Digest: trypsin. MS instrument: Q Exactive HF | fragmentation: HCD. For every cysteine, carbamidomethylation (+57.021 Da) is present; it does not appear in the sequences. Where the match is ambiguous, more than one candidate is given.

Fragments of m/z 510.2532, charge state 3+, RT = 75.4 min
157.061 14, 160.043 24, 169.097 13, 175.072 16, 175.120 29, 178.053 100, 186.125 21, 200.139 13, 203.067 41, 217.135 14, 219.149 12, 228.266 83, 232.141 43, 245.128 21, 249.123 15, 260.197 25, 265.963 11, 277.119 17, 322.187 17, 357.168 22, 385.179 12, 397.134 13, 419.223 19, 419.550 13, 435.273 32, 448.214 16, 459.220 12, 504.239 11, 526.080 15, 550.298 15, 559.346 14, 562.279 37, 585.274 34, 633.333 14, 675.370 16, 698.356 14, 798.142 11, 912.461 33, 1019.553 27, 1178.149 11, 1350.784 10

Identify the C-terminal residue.
R, arginine.

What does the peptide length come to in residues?
14 amino acid residues.

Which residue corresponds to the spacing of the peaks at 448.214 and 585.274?
Difference 137.060, in line with histidine (H) (residue mass 137.059).

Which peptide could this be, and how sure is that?
  SDAPFVDVIHTN[Deamidated]GR (confidence 99%)

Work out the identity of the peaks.
ion	m/z
y1	175.120
y2	232.141
y4	448.214
y5	585.274
y6	698.356
y8	912.461
y11+++	419.223
b2	203.067
a2	175.072
prec-H2O+++	504.239